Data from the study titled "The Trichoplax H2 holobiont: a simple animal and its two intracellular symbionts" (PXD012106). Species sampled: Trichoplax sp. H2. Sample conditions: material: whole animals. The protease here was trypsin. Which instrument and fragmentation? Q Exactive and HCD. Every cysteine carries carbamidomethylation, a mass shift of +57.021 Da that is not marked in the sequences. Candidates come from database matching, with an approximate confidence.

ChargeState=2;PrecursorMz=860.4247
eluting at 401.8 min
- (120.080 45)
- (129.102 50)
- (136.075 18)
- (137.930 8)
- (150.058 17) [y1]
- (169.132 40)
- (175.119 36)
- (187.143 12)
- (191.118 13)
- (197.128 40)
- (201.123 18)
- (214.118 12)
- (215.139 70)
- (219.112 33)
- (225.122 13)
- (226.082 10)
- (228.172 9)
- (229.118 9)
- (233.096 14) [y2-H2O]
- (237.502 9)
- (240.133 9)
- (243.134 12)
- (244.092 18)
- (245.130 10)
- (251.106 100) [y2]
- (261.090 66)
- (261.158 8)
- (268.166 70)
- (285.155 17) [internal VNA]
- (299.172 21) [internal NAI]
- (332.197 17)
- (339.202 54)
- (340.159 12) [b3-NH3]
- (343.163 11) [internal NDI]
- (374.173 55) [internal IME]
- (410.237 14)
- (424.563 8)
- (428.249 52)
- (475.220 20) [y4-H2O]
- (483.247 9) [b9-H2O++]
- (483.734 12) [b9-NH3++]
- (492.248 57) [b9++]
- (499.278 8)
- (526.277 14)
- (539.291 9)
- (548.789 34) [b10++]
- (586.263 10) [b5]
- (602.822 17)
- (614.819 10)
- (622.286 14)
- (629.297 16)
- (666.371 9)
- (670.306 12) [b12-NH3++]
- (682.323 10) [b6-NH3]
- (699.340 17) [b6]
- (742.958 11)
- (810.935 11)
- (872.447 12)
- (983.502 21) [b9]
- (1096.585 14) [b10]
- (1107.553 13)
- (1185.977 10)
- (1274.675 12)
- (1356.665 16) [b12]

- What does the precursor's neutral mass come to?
  Mass (neutral) 1718.835 Da, computed as (m/z − 1.00728) × 2.

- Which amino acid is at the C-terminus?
  Methionine, written M.

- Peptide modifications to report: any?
  No modifications to list.

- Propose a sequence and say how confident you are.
  NNKNDIVNAIMELTM, probability 99%

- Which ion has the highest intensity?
  m/z: 251.106 | Ion: y2 | Description: the last 2 residues (TM), charge 1+

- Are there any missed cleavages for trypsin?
  missed=1; after K3.